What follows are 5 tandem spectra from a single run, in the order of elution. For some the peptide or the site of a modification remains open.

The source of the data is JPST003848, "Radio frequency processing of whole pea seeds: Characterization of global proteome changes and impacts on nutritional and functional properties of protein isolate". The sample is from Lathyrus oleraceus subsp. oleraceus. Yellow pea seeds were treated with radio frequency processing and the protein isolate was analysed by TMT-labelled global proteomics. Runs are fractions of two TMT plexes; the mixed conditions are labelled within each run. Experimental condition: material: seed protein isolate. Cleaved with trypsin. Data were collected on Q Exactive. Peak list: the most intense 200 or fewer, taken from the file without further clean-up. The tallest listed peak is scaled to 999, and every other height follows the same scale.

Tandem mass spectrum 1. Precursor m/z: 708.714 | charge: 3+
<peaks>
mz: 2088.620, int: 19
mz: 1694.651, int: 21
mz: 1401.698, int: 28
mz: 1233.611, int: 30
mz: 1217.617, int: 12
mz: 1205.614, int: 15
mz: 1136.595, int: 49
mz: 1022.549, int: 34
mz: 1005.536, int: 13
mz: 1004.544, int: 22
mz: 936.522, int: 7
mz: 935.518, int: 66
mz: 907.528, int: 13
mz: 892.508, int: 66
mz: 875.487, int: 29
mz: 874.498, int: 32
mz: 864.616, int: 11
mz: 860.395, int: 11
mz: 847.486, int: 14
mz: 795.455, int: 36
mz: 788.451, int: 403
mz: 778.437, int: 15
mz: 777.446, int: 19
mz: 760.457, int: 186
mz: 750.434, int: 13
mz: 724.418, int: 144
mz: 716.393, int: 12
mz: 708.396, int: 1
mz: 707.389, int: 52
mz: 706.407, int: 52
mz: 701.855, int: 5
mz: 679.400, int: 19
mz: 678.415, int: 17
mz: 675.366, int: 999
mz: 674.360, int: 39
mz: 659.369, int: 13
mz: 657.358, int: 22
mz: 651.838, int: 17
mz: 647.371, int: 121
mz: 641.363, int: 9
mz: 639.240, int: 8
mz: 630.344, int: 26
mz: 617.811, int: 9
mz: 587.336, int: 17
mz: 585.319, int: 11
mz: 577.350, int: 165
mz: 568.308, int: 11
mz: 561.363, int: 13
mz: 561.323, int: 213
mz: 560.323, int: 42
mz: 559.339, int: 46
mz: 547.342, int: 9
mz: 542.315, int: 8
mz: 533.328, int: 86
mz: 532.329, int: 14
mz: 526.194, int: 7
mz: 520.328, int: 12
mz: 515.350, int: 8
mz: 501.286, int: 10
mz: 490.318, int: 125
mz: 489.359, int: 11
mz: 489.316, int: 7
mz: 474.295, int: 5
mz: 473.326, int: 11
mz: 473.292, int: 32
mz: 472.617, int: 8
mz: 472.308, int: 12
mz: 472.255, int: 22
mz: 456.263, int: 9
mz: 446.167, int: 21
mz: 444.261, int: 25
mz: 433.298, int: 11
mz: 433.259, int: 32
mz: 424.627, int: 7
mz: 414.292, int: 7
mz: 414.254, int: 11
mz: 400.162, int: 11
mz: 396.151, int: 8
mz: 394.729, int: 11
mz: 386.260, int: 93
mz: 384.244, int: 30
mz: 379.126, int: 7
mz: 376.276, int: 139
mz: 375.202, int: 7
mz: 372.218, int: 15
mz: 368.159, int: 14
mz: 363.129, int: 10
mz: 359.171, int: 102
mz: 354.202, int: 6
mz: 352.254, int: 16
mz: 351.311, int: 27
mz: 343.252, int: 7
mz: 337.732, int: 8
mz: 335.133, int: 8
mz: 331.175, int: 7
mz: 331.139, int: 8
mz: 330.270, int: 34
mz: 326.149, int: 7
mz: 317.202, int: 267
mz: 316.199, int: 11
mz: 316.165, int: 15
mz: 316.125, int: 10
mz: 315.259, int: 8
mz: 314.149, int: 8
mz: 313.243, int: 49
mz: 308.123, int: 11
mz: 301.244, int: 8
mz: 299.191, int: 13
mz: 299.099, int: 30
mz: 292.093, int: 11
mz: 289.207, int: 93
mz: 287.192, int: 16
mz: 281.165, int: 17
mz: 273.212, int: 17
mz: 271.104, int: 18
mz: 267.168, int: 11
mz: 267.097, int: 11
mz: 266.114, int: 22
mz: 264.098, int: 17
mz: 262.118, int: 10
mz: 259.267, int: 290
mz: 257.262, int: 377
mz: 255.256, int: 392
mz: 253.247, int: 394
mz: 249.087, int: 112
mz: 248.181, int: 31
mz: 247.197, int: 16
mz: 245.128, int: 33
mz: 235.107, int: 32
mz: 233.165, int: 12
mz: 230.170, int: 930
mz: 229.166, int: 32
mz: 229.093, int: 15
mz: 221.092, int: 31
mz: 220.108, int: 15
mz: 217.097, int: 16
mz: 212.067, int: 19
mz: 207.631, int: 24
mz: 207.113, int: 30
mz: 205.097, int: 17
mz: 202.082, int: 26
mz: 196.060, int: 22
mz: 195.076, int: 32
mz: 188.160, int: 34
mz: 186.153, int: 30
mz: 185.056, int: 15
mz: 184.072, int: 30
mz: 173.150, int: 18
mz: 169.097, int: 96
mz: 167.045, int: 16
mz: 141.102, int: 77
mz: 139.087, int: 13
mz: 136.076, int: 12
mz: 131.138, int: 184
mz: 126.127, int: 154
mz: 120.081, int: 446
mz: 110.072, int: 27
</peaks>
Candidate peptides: unassigned

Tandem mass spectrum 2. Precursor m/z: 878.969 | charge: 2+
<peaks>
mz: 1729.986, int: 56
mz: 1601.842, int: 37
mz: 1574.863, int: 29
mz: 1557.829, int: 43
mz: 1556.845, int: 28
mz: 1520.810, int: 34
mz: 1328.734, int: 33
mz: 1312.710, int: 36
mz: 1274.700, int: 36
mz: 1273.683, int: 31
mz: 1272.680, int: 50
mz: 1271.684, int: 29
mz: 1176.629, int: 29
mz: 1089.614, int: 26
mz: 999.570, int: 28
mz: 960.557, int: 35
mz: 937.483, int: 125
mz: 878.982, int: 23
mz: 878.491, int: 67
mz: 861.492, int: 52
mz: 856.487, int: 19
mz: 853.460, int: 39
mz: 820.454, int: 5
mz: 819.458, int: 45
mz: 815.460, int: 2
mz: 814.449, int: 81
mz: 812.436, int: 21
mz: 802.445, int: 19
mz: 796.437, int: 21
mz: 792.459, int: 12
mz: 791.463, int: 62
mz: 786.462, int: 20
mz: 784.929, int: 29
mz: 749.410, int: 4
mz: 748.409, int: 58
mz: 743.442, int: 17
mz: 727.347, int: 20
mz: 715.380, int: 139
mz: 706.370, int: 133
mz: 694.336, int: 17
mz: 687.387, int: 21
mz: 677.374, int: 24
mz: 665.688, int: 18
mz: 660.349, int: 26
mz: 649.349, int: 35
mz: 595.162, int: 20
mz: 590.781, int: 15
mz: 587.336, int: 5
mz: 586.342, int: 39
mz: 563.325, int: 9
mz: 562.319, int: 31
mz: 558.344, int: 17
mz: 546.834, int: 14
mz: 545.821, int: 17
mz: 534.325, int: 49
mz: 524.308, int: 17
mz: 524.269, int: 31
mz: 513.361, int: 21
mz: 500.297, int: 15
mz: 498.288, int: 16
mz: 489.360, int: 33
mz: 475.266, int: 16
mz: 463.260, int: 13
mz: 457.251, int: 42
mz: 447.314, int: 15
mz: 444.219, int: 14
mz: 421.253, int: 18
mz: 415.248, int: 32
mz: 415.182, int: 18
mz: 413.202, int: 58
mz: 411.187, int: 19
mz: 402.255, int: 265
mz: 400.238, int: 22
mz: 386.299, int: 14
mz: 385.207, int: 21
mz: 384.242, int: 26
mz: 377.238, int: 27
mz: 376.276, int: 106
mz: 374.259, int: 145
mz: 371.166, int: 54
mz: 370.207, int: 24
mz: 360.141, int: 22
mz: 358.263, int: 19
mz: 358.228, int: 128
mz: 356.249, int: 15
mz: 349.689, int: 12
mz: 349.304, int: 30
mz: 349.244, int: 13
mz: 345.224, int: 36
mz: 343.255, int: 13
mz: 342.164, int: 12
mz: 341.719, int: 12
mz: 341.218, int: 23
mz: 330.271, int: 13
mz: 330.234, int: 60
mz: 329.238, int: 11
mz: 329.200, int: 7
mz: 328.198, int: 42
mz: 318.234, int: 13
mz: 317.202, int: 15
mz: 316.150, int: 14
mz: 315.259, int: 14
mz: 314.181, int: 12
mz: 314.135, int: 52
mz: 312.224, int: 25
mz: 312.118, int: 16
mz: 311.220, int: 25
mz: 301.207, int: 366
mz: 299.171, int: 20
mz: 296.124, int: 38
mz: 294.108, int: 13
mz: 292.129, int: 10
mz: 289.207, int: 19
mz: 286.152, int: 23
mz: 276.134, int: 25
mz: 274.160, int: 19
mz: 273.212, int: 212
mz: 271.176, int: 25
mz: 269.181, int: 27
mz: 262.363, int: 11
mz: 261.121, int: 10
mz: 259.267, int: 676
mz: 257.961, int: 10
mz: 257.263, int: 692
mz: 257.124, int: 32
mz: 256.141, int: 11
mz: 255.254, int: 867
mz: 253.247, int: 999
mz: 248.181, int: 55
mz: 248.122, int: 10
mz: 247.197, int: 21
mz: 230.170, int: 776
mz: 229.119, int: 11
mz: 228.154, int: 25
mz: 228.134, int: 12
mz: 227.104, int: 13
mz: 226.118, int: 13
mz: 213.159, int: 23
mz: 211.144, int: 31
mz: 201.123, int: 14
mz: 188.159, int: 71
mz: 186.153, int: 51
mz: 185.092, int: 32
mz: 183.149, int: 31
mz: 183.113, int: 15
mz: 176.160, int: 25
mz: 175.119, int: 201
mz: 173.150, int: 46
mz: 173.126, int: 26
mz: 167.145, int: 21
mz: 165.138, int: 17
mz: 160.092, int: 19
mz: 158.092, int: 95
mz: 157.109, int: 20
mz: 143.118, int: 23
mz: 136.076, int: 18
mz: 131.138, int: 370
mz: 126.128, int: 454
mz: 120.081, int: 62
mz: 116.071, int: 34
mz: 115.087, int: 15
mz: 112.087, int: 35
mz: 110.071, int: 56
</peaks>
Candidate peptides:
  [+229.1629]-QGFSGLPIC[+45.9877]MAK[+229.1629] via the M+1 peak (0.65)
Annotated peaks: y1 (376.276); y2 (447.314); y4 (727.347); y6 (937.483); b1 (358.228); b2 (415.248); b3 (562.319); b4 (649.349); b5 (706.370); b6 (819.458); y1-H2O (358.263); a1 (330.234); a3 (534.325); a6 (791.463); F immonium (120.081); tag ion (230.170); tag reporter (126.128); tag reporter (131.138); b3 M+1 (563.325); a6 M+1 (792.459); b6 M+1 (820.454)

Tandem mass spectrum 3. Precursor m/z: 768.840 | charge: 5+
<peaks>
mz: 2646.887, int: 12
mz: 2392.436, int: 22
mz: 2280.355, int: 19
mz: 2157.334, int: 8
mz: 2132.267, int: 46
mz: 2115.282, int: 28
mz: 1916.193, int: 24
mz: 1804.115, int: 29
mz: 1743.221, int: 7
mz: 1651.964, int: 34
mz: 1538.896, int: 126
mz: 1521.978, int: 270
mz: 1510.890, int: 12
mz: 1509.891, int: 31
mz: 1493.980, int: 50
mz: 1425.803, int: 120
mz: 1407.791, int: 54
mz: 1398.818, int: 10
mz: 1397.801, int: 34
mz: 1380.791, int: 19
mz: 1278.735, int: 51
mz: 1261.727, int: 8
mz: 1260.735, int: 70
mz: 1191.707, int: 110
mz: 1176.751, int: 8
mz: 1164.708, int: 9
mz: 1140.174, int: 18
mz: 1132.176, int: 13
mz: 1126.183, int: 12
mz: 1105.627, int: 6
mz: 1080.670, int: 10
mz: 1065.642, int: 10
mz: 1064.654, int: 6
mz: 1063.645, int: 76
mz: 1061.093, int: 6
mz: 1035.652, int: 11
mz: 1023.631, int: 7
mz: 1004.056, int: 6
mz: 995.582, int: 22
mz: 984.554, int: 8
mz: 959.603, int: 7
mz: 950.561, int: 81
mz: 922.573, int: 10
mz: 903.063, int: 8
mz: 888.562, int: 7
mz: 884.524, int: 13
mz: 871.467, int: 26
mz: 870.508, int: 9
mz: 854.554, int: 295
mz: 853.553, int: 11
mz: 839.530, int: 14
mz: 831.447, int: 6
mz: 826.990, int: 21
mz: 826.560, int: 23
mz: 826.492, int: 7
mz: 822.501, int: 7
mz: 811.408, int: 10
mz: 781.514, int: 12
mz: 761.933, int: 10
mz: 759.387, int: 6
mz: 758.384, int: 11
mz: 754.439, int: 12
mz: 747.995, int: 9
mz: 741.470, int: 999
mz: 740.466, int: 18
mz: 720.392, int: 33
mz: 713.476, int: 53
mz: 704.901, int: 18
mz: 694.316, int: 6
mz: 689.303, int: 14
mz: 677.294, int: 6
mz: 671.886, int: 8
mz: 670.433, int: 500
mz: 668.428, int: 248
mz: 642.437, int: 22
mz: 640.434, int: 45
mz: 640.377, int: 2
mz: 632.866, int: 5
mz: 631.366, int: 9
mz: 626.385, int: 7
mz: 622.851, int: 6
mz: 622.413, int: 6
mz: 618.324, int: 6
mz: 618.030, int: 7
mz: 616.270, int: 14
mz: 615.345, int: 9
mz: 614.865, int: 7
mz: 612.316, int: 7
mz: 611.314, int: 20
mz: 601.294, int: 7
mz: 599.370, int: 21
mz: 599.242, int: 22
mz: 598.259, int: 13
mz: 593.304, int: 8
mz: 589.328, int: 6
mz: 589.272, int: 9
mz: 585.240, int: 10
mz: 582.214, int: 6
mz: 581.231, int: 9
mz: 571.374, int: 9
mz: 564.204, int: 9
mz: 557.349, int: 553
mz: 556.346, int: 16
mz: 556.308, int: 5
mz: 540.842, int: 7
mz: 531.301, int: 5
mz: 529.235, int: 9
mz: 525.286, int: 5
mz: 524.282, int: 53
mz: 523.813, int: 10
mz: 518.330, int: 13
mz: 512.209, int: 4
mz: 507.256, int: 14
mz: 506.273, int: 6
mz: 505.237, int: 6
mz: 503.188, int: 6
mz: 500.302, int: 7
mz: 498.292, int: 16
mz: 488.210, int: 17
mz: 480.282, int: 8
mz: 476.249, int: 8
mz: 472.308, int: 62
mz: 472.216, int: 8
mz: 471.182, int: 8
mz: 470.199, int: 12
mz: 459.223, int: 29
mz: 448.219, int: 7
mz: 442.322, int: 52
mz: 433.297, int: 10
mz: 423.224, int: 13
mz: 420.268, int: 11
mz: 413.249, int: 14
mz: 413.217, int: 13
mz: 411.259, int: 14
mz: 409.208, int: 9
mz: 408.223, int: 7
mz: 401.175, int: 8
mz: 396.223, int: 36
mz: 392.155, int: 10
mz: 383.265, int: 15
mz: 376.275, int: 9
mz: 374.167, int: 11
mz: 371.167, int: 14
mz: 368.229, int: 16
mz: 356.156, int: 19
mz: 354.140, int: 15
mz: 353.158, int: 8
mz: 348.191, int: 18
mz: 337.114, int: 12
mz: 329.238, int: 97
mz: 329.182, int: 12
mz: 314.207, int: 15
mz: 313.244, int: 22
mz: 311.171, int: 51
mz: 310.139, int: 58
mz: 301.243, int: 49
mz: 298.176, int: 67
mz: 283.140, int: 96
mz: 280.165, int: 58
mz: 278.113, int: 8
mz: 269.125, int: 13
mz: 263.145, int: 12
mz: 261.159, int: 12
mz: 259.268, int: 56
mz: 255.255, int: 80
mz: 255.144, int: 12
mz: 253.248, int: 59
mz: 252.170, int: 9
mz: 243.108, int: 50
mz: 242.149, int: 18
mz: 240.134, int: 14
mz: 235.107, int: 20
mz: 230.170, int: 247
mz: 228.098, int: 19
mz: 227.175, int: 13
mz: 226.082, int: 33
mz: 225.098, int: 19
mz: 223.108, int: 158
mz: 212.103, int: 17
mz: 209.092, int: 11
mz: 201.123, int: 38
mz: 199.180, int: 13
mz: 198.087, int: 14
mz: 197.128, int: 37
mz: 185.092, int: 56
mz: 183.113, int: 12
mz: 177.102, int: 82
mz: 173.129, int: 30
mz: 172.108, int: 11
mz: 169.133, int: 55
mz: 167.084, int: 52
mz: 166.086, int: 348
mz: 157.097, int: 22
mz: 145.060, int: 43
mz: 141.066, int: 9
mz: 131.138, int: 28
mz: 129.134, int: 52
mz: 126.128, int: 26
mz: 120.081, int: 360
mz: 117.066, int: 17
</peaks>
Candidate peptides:
  [TMT6plex]-VLDLAIPVNK[TMT6plex]PGQLQSFLLSGTQNQPSLLSGF (0.99)
Formula: C170[13C]8H289N41[15N]2O50
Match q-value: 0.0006
Cleavage: one end was not made by the enzyme
Annotated peaks: y1 (166.086); y2 (223.108); y3 (310.139); y4 (423.224); y7 (720.392); b1 (329.238); b2 (442.322); b3 (557.349); b4 (670.433); b5 (741.470); b6 (854.554); b9 (1164.708); b10 (1521.978); b13 (1804.115); b16 (2132.267); b17 2+ (1140.174); b18 (2392.436); a1 (301.243); a4 (642.437); a5 (713.476); a6 (826.560); a10 (1493.980); SG-CO internal (117.066); SG internal (145.060); PS-CO internal (157.097); PV-CO internal (169.133); LS-CO internal (173.129); LS-H2O internal (183.113); PS internal (185.092); PV internal (197.128); LL-CO internal (199.180); LS internal (201.123); LL internal (227.175); SF internal (235.107); QL internal (242.149); QN internal (243.108); FL internal (261.159); PSL-H2O internal (280.165); PGQ internal (283.140); PSL internal (298.176); PVN internal (311.171); LLS internal (314.207); LQS internal (329.182); SFL internal (348.191); QNQ internal (371.167); SGTQ internal (374.167); PGQL internal (396.223); GTQN internal (401.175); PSLL internal (411.259); TQNQ internal (472.216); NK[TMT6plex] internal (472.308); LQSF internal (476.249); PSLLS internal (498.292); PGQLQ internal (524.282); VNK[TMT6plex] internal (571.374); PGQLQS internal (611.314); NK[TMT6plex]PG internal (626.385); PVNK[TMT6plex] internal (668.428); PVNK[TMT6plex]PG internal (822.501); F immonium (120.081); tag ion (230.170); tag reporter (126.128); tag reporter (129.134); tag reporter (131.138); PGQLQ internal M+1 (525.286); PGQLQS internal M+1 (612.316)

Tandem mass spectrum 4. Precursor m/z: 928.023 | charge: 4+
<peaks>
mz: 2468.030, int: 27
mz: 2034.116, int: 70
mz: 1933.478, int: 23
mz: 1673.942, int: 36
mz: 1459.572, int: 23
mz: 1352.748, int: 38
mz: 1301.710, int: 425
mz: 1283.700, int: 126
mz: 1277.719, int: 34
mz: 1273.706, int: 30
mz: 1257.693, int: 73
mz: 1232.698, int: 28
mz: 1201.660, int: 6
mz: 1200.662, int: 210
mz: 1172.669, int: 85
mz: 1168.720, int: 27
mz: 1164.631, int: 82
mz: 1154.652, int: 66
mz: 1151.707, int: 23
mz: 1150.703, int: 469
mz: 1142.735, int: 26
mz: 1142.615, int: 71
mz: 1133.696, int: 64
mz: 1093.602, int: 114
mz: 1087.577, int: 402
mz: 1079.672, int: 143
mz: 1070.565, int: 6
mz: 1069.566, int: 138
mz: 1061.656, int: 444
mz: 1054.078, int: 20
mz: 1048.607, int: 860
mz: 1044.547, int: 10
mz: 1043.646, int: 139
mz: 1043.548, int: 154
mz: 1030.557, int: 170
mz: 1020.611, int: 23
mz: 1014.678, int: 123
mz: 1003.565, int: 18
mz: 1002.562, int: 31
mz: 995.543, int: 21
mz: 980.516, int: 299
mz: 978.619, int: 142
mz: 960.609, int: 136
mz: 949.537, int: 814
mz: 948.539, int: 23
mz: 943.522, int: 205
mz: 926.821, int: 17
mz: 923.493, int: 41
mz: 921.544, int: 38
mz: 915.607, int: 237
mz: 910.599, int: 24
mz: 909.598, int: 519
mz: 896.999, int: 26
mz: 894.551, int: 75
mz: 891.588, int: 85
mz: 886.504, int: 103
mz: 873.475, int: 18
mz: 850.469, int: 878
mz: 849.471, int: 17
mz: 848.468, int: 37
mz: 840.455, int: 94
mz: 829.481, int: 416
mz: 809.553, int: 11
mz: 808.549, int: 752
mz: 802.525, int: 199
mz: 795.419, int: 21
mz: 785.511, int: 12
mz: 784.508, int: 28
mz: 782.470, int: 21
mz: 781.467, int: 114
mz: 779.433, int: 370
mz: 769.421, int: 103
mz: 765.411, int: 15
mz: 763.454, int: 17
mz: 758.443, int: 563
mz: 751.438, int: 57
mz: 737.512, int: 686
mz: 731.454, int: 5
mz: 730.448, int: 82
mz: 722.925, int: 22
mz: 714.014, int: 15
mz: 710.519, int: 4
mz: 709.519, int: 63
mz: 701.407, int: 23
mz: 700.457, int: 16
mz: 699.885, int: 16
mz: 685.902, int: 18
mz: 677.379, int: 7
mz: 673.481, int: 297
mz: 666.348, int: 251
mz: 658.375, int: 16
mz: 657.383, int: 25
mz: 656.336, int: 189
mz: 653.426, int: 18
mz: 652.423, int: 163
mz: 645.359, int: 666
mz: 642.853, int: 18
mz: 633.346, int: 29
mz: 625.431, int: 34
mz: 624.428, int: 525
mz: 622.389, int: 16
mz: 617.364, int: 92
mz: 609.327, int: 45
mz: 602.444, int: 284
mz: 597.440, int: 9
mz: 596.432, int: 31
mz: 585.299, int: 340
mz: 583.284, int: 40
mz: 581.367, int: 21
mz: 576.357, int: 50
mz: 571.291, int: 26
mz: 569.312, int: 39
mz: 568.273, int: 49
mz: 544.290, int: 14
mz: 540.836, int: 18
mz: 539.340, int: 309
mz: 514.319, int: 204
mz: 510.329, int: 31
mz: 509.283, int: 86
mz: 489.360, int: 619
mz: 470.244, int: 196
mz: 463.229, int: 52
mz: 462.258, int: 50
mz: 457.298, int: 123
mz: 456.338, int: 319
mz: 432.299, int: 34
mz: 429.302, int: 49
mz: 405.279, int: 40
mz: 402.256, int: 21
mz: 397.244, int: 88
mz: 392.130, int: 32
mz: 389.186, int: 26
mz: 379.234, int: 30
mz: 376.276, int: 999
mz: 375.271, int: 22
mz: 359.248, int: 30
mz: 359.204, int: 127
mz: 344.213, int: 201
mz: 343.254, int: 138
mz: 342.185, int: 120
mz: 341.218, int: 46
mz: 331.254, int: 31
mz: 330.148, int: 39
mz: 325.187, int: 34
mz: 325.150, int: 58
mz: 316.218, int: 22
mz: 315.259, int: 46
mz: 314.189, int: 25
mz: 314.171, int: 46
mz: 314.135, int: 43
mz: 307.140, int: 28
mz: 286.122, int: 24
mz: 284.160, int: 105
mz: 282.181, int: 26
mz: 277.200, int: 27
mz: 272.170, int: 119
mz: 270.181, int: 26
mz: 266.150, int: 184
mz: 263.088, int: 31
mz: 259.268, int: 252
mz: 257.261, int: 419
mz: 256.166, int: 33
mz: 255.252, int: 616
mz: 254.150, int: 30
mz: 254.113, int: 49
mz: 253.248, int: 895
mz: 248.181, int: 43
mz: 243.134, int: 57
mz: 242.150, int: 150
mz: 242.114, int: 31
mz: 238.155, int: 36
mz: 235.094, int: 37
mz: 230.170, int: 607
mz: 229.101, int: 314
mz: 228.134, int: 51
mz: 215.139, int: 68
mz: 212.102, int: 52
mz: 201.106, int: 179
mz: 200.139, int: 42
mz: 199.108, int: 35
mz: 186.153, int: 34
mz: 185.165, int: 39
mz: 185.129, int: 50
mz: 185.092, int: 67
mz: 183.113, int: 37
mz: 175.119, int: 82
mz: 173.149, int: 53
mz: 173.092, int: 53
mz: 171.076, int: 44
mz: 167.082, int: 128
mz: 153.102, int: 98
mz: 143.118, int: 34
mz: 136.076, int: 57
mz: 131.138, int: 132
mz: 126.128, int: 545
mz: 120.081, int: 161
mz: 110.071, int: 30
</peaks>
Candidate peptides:
  [+229.1629]-IIPAIATSTAM[+15.9949]ATGLVC[+45.9877]LELYK[+229.1629]ALDGGHK[+229.1629] via the M+2 peak (0.75)
  [+229.1629]-IIPAIATSTAMATGLVC[+45.9877]LELYK[+229.1629]ALDGGH[+15.9949]K[+229.1629] via the M+2 peak (0.10)
Organism: Pisum sativum
Annotated peaks for the leading candidate: y1 (376.276); y4 2+ (314.189); b1 (343.254); b2 (456.338); b4 (624.428); b5 (737.512); b6 (808.549); b7 (909.598); b10 (1168.720); y1-NH3 (359.248); b7-H2O (891.588); b8-H2O (978.619); b9-H2O (1079.672); b10-H2O (1150.703); a1 (315.259); a4 (596.432); a5 (709.519); AIA internal (256.166); GLV internal (270.181); IPA internal (282.181); C[+45.9877]LE internal (392.130); ELYK[+229.1629] internal (763.454); H immonium (110.071); Y immonium (136.076); tag ion (230.170); tag reporter (126.128); tag reporter (131.138); a4 M+1 (597.440); b4 M+1 (625.431); a5 M+1 (710.519); b6 M+1 (809.553); b7 M+1 (910.599); b10-H2O M+1 (1151.707)

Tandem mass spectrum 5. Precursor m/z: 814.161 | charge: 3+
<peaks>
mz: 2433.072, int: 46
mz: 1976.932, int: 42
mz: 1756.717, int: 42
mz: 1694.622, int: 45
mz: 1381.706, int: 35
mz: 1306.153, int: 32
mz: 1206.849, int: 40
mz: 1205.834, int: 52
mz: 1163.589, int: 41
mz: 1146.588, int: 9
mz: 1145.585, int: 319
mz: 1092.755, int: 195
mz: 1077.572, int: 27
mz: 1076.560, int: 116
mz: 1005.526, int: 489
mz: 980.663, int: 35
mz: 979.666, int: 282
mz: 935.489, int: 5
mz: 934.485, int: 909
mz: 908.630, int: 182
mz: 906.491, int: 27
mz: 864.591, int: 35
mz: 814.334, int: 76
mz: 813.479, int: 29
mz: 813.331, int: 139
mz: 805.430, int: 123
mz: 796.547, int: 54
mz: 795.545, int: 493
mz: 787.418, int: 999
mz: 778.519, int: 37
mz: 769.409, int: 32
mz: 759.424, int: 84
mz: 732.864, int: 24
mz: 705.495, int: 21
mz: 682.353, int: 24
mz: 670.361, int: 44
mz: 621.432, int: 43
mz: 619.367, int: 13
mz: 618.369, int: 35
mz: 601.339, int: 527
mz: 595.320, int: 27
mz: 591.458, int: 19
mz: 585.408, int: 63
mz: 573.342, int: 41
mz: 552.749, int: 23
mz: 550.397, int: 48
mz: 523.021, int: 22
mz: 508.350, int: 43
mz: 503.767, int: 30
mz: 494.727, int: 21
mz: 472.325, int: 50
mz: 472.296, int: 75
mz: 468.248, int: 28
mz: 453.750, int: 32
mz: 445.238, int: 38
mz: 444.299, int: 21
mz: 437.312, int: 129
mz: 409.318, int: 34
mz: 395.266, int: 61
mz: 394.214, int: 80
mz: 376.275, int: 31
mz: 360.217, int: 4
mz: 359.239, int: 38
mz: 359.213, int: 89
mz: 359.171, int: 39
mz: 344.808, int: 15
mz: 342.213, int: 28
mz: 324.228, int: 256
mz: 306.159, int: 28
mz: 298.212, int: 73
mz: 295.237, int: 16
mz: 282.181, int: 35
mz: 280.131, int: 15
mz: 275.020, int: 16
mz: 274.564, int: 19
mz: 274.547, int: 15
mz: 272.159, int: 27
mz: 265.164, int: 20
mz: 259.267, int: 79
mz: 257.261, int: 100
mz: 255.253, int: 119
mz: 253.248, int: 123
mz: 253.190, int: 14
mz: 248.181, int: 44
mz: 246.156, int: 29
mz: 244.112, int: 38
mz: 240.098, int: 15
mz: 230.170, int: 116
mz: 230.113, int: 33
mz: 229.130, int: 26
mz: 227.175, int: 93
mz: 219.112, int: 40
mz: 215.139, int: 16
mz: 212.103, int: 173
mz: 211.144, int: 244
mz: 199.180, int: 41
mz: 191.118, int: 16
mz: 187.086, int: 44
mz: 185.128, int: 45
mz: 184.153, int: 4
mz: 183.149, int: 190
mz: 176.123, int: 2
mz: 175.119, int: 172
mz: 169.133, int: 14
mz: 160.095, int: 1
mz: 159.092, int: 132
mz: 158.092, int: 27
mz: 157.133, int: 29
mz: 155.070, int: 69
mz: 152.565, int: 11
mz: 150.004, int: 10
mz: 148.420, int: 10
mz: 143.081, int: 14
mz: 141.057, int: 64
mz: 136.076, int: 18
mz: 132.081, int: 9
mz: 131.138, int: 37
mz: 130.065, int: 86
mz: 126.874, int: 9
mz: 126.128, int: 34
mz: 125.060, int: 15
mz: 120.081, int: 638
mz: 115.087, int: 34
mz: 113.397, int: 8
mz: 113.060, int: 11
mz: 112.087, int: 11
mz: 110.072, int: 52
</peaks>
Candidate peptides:
  [TMT6plex]-ELEWFAASALLALPIILLAR via the M+1 peak (0.99)
Formula: C115[13C]4H192N25[15N]O28
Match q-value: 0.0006
Organism: Pisum sativum
Annotated peaks: y1 (175.119); y2 (246.156); y3 (359.239); y4 (472.325); y5 (585.408); y7 (795.545); y8 (908.630); y9 (979.666); y10 (1092.755); y11 (1205.834); b1 (359.213); b2 (472.296); b3 (601.339); b4 (787.418); b5 (934.485); b6 (1005.526); b7 (1076.560); b8 (1163.589); y1-NH3 (158.092); y2-NH3 (229.130); y3-NH3 (342.213); y7-NH3 (778.519); b4-H2O (769.409); b8-H2O (1145.585); a2 (444.299); a3 (573.342); a4 (759.424); a5 (906.491); AA-CO internal (115.087); AA internal (143.081); AL-CO internal (157.133); LP-CO internal (183.149); AL internal (185.128); FA-CO internal (191.118); LL-CO internal (199.180); LP internal (211.144); AAS-H2O internal (212.103); FA internal (219.112); LL internal (227.175); AAS internal (230.113); SAL internal (272.159); ALP internal (282.181); ALL internal (298.212); LPI internal (324.228); LALP internal (395.266); LPII internal (437.312); PIILL internal (550.397); PIILLA internal (621.432); R-NH3 immonium (112.087); F immonium (120.081); W immonium (159.092); tag ion (230.170); tag reporter (126.128); tag reporter (131.138); W immonium M+1 (160.095); y1 M+1 (176.123); LP-CO internal M+1 (184.153); b1 M+1 (360.217); y7 M+1 (796.547); b5 M+1 (935.489); y9 M+1 (980.663); b7 M+1 (1077.572); b8-H2O M+1 (1146.588)